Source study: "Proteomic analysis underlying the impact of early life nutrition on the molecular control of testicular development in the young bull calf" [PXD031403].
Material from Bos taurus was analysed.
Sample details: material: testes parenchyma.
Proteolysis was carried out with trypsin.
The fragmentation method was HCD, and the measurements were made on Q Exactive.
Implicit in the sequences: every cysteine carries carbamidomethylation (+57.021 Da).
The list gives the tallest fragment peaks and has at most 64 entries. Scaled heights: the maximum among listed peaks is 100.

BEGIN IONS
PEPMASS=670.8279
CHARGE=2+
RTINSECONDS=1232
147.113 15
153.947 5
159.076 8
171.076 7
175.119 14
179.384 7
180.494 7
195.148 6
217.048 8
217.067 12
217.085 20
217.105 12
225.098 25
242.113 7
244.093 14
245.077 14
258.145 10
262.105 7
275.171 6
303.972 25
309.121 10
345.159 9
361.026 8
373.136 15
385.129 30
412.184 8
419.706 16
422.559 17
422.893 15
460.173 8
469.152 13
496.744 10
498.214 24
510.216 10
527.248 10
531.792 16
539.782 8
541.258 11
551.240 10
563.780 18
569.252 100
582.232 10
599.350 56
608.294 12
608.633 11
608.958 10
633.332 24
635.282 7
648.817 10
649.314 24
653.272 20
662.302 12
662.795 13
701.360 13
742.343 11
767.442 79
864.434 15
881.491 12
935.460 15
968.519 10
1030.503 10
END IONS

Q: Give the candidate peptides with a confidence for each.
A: DEQSNPAPQVQK
ID confidence: near certain, 99%

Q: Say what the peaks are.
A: 147.11 is y1; 217.09 is a2; 245.08 is b2; 258.15 is y2-NH3; 275.17 is y2; 373.14 is b3; 460.17 is b4; 539.78 is y10-H2O²⁺; 599.35 is y5; 767.44 is y7; 881.49 is y8; 968.52 is y9

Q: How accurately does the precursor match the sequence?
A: The expected m/z is 670.8257, making the error +3.3 ppm.

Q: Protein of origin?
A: Phosphatidylinositol 4,5-bisphosphate 3-kinase catalytic subunit delta isoform (PIK3CD, E1BE66), residues 287 to 298.